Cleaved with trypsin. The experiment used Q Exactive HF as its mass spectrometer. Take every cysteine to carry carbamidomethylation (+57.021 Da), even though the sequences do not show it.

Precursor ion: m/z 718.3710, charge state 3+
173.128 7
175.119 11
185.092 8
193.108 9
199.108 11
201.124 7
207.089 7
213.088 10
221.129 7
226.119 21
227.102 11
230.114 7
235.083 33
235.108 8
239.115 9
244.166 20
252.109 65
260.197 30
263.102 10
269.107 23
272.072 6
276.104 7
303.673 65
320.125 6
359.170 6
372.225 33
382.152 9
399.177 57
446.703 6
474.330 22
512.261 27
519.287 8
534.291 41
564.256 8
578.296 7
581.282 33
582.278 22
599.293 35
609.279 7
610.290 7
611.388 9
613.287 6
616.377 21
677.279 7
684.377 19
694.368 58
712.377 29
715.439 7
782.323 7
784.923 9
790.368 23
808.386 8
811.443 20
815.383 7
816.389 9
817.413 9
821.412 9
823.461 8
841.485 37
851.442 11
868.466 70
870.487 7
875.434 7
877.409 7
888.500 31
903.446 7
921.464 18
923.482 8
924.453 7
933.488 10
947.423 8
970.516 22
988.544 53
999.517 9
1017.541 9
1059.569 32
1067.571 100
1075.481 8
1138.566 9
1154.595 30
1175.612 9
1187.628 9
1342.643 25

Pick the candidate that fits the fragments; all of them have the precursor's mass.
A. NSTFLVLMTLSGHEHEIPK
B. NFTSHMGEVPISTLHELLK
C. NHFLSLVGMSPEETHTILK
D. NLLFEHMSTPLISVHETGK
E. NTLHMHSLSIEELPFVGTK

Best fit: C
The number of matched b and y ions is 1 for A, 1 for B, 16 for C, 0 for D and 1 for E.

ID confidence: almost certain, 99%
Matched peaks: 173.128 (LS-CO internal); 185.092 (SP internal); 199.108 (PE-CO internal); 201.124 (LS internal); 227.102 (PE internal); 235.083 (b2-NH3); 239.115 (TH internal); 252.109 (b2); 260.197 (y2); 382.152 (b3-NH3); 399.177 (b3); 474.330 (y4); 512.261 (b4); 534.291 (y9++); 581.282 (b5-H2O); 599.293 (b5); 611.388 (y5); 694.368 (b6-H2O); 712.377 (b6); 811.443 (b7); 823.461 (y7-H2O); 841.485 (y7); 851.442 (b8-NH3); 868.466 (b8); 970.516 (y8); 999.517 (b9); 1067.571 (y9); 1154.595 (y10)